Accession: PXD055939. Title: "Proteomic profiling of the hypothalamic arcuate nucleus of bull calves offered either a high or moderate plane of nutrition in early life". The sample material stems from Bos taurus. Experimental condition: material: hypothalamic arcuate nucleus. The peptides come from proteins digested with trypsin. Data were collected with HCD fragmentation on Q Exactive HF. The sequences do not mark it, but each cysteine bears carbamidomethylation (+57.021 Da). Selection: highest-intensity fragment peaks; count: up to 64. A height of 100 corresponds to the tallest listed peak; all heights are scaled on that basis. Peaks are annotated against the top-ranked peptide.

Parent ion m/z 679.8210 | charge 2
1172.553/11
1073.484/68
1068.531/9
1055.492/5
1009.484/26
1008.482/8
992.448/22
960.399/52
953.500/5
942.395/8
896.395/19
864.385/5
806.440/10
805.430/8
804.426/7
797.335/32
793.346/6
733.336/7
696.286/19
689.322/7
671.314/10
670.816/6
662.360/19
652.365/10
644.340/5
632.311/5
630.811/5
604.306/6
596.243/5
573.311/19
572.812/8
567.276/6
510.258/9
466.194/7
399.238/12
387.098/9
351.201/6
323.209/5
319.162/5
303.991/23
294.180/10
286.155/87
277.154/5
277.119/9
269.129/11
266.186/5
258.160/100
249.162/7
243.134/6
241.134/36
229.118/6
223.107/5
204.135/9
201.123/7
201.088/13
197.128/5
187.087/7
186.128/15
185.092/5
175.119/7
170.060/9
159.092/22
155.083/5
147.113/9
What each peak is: 147.113 -> y1; 204.135 -> y2; 319.162 -> y3; 466.194 -> y4; 696.286 -> y6; 797.335 -> y7; 960.399 -> y8; 1073.484 -> y9; 1172.553 -> y10; 286.155 -> b2; 399.238 -> b3; 733.336 -> y7-CH4SO; 896.395 -> y8-CH4SO; 942.395 -> y8-H2O; 1009.484 -> y9-CH4SO; 258.160 -> a2; 670.816 -> precursor-H2O++; 249.162 -> int(IY-CO); 277.154 -> int(IY); 159.092 -> Imm-W; 671.314 -> precursor-H2O++ isotope
Top candidate: WVIYTTEM[Oxidation]N[Deamidated]GK
Match confidence: high, 99%
Chemical formula: C61H91N13O20S | Calculated mass: 1357.6224 Da | Precursor mass error: +3.7 ppm | Intensity explained: 57% | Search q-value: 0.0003 | Precursor neutral mass: 1357.627 Da